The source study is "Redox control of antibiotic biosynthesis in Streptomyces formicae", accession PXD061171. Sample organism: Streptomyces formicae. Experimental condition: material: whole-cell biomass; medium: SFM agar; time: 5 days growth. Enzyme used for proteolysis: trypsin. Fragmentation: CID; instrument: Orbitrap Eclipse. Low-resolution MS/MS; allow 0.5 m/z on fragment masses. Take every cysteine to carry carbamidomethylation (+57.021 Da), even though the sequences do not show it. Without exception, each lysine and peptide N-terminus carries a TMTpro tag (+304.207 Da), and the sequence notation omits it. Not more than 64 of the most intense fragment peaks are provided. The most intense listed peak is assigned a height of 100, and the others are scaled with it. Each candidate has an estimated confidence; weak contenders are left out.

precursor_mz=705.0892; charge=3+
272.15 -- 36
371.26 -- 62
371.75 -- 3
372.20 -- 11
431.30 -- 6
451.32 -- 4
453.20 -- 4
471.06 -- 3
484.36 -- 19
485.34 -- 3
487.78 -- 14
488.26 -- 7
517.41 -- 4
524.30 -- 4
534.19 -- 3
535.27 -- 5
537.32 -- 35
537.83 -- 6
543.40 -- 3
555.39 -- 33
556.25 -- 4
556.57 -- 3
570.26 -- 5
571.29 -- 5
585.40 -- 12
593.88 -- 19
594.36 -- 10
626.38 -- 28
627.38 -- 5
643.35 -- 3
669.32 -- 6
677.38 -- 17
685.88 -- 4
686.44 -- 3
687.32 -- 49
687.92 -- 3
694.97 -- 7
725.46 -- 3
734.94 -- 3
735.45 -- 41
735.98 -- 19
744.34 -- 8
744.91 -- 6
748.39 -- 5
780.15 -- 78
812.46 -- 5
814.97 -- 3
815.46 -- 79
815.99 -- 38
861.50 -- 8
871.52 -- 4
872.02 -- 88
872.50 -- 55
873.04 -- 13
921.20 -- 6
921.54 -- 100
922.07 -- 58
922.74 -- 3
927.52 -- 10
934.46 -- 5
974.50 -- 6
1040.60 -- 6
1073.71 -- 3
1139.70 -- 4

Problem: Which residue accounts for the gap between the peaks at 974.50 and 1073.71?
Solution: Observed 99.21, residue mass 99.07, matched to valine (V).

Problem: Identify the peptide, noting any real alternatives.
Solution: SGALDLIVIDSVAALVPR 99%

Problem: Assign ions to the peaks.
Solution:
y2	272.15
y3	371.26
y4	484.36
y5	555.39
y6	626.38
y7	725.46
y8	812.46
y9	927.52
y10	1040.60
y11	1139.70
y11++	570.26
b5	748.39
b7	974.50
b7++	487.78
b8	1073.71
b9++	593.88
b11++	694.97
b13++	780.15
b14++	815.46
b15++	872.02
b16++	921.54
y5-H2O	537.32
b11-H2O++	685.88
b12-H2O++	735.45
y4 M+1	485.34
y5 M+1	556.25
y6 M+1	627.38

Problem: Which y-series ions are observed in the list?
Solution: y2, y3, y4, y5, y6, y7, y8, y9, y10 and y11.

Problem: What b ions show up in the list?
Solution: b5, b7, b8, b9, b11, b13, b14, b15 and b16.

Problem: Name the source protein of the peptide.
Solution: Protein RecA (recA, A0ABY3WGF8), residues 135 to 152.